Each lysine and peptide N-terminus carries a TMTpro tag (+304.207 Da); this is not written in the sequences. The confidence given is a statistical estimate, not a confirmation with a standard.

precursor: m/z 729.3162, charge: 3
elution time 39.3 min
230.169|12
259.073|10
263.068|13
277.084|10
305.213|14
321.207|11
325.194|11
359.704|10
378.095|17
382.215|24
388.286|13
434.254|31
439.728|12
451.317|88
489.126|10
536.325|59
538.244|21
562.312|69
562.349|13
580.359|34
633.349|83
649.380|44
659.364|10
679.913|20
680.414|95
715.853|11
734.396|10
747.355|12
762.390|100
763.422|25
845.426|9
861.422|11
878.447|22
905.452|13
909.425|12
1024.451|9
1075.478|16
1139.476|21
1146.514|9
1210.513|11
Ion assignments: 451.317 (y1) | 580.359 (y2) | 747.355 (y3) | 434.254 (b1) | 562.312 (b2) | 633.349 (b3) | 762.390 (b4) | 909.425 (b5) | 1024.451 (b6) | 1139.476 (b7) | 1210.513 (b8) | 562.349 (y2-H2O) | 649.380 (y3-H3PO4) | 325.194 (y3-H3PO4^2) | 763.422 (y4-H3PO4) | 382.215 (y4-H3PO4^2) | 878.447 (y5-H3PO4) | 439.728 (y5-H3PO4^2) | 845.426 (b5-CH4SO) | 1075.478 (b7-CH4SO) | 1146.514 (b8-CH4SO) | 734.396 (a4) | 259.073 (internal EM(+15.99)-H2O) | 263.068 (internal M(+15.99)D) | 277.084 (internal EM(+15.99)) | 378.095 (internal M(+15.99)DD) | 305.213 (intact tag)
Match: EQAEM(+15.99)DDADNS(+79.97)EK, probability 99%
Modifications: oxidation on M5 and phosphorylation on S11
Molecular formula: C72[13C]14H139N18[15N]4O39PS
Theoretical neutral mass: 2184.9379 Da
Precursor error: -5.1 ppm
Share of listed intensity explained: 71%
Backbone bonds with an ion: 11 of 12
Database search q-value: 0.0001
Neutral mass: 2184.927 Da
Order taken from the database: D9-N10

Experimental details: Sample conditions: fraction: 7. Digestion protease: trypsin. The fragments were produced by HCD.